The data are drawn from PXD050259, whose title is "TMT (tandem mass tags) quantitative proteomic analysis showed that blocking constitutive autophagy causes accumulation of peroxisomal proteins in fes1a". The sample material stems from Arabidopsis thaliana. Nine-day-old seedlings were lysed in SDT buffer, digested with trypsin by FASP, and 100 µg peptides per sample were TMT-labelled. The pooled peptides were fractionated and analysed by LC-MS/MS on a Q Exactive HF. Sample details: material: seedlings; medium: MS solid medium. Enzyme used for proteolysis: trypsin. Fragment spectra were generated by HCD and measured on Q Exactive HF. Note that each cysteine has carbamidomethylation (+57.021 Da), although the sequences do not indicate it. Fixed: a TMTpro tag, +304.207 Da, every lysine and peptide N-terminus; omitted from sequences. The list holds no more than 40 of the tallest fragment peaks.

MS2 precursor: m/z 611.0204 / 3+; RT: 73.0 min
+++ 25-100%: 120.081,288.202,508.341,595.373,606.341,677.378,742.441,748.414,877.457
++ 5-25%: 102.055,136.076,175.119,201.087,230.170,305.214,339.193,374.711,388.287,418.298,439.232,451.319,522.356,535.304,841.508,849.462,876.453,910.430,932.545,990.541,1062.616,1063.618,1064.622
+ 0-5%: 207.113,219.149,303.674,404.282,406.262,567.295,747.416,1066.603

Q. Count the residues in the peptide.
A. It contains 12 residues.

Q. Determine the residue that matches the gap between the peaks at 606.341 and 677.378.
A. Spacing 71.037 -> alanine (A), residue mass 71.037.

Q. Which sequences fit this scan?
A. {"TEAAAEIVFSGK": "99%"}

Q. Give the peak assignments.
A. y_1 = 451.319; y_2 = 508.341; y_3 = 595.373; y_4 = 742.441; y_5 = 841.508; b_1 = 406.262; b_2 = 535.304; b_3 = 606.341; b_4 = 677.378; b_5 = 748.414; b_6 = 877.457; b_7 = 990.541; y_7-NH3 = 1066.603; a_6 = 849.462; internal EA = 201.087; E immonium = 102.055; F immonium = 120.081; cleaved tag = 305.214

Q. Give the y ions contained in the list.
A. y1, y2, y3, y4 and y5.